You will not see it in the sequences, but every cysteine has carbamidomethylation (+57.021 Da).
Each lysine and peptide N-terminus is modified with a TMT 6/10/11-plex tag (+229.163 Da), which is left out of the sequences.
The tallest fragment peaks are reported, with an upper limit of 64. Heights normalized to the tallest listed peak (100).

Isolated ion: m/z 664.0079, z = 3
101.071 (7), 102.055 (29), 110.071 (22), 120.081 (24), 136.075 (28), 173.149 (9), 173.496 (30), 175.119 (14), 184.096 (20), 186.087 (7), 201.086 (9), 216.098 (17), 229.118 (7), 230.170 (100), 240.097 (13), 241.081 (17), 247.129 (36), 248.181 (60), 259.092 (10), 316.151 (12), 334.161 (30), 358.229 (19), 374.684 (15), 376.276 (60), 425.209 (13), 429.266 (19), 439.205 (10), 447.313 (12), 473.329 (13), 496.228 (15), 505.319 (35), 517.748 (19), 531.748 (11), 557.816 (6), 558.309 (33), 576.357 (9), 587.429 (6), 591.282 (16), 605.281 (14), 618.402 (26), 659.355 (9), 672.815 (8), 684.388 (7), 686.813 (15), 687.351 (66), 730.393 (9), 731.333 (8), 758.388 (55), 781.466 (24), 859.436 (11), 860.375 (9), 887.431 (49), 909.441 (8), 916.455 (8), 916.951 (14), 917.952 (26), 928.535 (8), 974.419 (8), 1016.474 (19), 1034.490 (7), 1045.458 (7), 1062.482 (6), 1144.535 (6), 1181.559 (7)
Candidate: SCRDENAFYLEK (99%)
Modifications: only the fixed ones
Theoretical neutral mass: 1989.0032 Da
Precursor mass error: -0.6 ppm
Explained intensity: 37%
Bonds covered: 8 of 11
Precursor neutral mass: 1989.002 Da
Order taken from the database: S1-D4
Matched peaks: 376.276 -> y1, 505.319 -> y2, 618.402 -> y3, 781.466 -> y4, 928.535 -> y5, 374.684 -> b4++, 439.205 -> b5++, 496.228 -> b6++, 1062.482 -> b7, 531.748 -> b7++, 605.281 -> b8++, 686.813 -> b9++, 731.333 -> b4-NH3, 860.375 -> b5-NH3, 974.419 -> b6-NH3, 1045.458 -> b7-NH3, 1034.490 -> a7, 102.055 -> imm E, 120.081 -> imm F, 136.075 -> imm Y, 230.170 -> tag ion

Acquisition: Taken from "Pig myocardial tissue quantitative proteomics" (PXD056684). Sample: Sus scrofa domesticus. Sample details: strain: Large White; material: myocardial tissue. The proteins were cleaved with trypsin. Instrument: Orbitrap Fusion (fragmentation by HCD).